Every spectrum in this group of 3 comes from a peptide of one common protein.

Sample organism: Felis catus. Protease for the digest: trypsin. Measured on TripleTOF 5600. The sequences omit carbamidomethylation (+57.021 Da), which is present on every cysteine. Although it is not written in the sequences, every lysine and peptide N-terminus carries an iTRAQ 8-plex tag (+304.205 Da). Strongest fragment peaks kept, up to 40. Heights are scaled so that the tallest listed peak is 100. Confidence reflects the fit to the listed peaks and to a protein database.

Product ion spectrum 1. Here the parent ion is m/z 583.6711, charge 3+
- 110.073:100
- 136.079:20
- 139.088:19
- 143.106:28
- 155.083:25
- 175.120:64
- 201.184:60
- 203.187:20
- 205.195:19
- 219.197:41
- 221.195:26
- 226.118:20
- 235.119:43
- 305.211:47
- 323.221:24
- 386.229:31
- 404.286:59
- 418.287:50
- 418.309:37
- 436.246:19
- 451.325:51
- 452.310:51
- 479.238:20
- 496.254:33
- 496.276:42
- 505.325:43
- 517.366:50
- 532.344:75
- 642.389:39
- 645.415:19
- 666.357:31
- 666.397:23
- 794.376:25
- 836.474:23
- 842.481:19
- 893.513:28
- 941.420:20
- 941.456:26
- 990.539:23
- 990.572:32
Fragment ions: 110.073 is immonium H | 532.344 is b2 | 175.120 is y1 | 418.287 is b1 | 305.211 is intact tag | 496.254 is y4 | 666.357 is y6 | 836.474 is y8 | 990.539 is y10 | 479.238 is y4-NH3 | 226.118 is internal PGA | 645.415 is b3
Sequences that fit:
  LNINPGAVGLPHSR (firm)

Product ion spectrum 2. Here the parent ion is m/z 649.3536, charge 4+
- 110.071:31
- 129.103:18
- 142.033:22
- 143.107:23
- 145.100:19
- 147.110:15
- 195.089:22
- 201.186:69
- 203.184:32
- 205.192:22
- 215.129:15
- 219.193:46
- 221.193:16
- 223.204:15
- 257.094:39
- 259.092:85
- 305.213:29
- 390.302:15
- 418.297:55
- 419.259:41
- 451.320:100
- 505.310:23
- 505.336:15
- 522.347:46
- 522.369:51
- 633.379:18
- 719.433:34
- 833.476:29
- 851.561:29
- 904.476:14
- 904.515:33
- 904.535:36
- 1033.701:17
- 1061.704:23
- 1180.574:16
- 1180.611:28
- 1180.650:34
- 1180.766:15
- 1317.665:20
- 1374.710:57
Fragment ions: 451.320 is y1 | 1374.710 is b10 | 418.297 is b1 | 522.347 is y2 | 719.433 is b4 | 904.515 is b6 | 110.071 is immonium H | 305.213 is intact tag | 833.476 is b5 | 1180.611 is b8 | 1317.665 is b9 | 505.336 is b2 | 390.302 is a1
Sequences that fit:
  LSVDNAFEHGIIDEDLAK (firm)

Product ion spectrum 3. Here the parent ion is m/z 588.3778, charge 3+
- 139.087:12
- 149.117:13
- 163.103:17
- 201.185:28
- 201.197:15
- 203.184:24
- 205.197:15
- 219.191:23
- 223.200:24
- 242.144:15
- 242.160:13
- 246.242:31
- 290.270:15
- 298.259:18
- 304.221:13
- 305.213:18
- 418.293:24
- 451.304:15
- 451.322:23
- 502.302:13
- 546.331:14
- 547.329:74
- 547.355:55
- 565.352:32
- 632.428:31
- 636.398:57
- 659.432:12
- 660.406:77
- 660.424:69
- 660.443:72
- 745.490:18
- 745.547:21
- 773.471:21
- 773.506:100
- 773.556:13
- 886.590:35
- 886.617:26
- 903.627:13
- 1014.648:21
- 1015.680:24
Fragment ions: 773.506 is b4 | 547.329 is b2 | 660.424 is b3 | 636.398 is y3 | 886.590 is b5 | 565.352 is y2 | 632.428 is a3 | 418.293 is b1 | 451.322 is y1 | 1014.648 is b6 | 305.213 is intact tag
Sequences that fit:
  LELLLQIANK (firm)

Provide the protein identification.
Microtubule actin crosslinking factor 1 (MACF1, A0ABI8AGN4).